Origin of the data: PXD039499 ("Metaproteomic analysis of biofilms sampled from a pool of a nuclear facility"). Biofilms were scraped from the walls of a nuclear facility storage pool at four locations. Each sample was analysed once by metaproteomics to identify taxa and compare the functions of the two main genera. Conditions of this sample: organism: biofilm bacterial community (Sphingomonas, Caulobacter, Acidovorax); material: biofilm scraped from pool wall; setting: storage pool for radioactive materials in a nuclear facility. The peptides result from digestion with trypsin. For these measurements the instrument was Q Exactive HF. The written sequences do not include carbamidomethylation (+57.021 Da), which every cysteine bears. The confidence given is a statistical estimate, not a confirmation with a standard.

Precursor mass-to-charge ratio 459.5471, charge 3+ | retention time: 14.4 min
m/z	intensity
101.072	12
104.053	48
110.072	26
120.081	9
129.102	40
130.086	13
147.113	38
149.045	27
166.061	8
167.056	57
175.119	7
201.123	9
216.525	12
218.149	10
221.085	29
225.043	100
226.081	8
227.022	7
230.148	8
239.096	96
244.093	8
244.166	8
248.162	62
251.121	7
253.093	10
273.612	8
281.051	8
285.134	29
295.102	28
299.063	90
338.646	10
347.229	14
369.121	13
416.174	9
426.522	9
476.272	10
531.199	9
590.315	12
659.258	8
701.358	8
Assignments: y1 at 147.113 | y2 at 248.162 | y3 at 347.229 | y4 at 476.272 | y5 at 590.315 | b3 at 416.174 | b4 at 531.199 | b5 at 659.258 | y1-H2O at 129.102 | y1-NH3 at 130.086 | y2-H2O at 230.148 | y6-NH3 at 701.358 | a2 at 251.121 | imm Q at 101.072 | imm M at 104.053 | imm H at 110.072 | imm F at 120.081
Leading candidate: MFHDQQNEVTK (confidence 99%)
Mods: none
Formula: C58H89N17O20S
Intensity explained: 36%
Neutral mass: 1375.619 Da
Order taken from the database: M1-H3